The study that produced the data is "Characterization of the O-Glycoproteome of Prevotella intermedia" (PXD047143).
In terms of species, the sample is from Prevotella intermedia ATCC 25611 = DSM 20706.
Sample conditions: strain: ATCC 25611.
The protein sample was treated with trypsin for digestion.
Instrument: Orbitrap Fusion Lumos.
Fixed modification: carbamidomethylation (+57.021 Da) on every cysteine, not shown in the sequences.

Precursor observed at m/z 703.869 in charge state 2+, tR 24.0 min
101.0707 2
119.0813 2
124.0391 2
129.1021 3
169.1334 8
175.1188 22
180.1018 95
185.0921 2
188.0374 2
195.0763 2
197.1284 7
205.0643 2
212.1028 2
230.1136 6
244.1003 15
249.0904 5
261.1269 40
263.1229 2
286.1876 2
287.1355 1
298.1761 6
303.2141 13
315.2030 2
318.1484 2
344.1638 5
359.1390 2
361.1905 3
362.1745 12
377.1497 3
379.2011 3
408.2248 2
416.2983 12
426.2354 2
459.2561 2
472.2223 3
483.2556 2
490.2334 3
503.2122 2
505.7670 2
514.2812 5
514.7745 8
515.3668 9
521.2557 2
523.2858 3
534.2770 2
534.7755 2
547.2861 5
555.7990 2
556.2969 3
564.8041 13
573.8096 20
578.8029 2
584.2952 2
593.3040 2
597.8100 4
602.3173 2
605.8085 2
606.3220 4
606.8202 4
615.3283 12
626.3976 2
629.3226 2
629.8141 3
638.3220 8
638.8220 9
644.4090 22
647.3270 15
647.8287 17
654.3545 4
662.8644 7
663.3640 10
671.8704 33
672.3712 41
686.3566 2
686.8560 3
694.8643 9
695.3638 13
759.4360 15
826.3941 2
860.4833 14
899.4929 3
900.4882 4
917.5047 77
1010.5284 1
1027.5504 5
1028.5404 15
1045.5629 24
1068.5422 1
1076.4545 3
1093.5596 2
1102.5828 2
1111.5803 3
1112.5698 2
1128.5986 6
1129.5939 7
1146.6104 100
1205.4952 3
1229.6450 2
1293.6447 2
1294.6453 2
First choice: IM[Oxidation]TQGTDEVIKR, secure
Formula: C58H103N17O21S; Explained intensity: 73%; Cleavages seen: 11 of 11; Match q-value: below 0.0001; Observed mass: 1405.723 Da; Residues the ladder does not order: none
What each peak is: 175.1188 [y_1]; 303.2141 [y_2]; 416.2983 [y_3]; 515.3668 [y_4]; 644.4090 [y_5]; 759.4360 [y_6]; 860.4833 [y_7]; 917.5047 [y_8]; 459.2561 [y_8(2+)]; 1045.5629 [y_9]; 523.2858 [y_9(2+)]; 1146.6104 [y_10]; 573.8096 [y_10(2+)]; 1293.6447 [y_11]; 647.3270 [y_11(2+)]; 261.1269 [b_2]; 362.1745 [b_3]; 490.2334 [b_4]; 286.1876 [y_2-NH3]; 626.3976 [y_5-H2O]; 899.4929 [y_8-H2O]; 1027.5504 [y_9-H2O]; 1028.5404 [y_9-NH3]; 514.2812 [y_9-H2O(2+)]; 514.7745 [y_9-NH3(2+)]; 1128.5986 [y_10-H2O]; 1129.5939 [y_10-NH3]; 564.8041 [y_10-H2O(2+)]; 1229.6450 [y_11-CH4SO]; 615.3283 [y_11-CH4SO(2+)]; 638.3220 [y_11-H2O(2+)]; 197.1284 [b_2-CH4SO]; 298.1761 [b_3-CH4SO]; 344.1638 [b_3-H2O]; 426.2354 [b_4-CH4SO]; 472.2223 [b_4-H2O]; 483.2556 [b_5-CH4SO]; 671.8704 [prec-CH4SO(2+)]; 694.8643 [prec-H2O(2+)]; 212.1028 [internal-TQ-H2O]; 230.1136 [internal-TQ]; 249.0904 [internal-M[Oxidation]T]; 287.1355 [internal-TQG]; 359.1390 [internal-M[Oxidation]TQ-H2O]; 377.1497 [internal-M[Oxidation]TQ]; 101.0707 [Q immonium]; 638.8220 [y_11-H2O(2+) 13C]; 647.8287 [y_11(2+) 13C]; 672.3712 [prec-CH4SO(2+) 13C]; 695.3638 [prec-H2O(2+) 13C]; 1294.6453 [y_11 13C]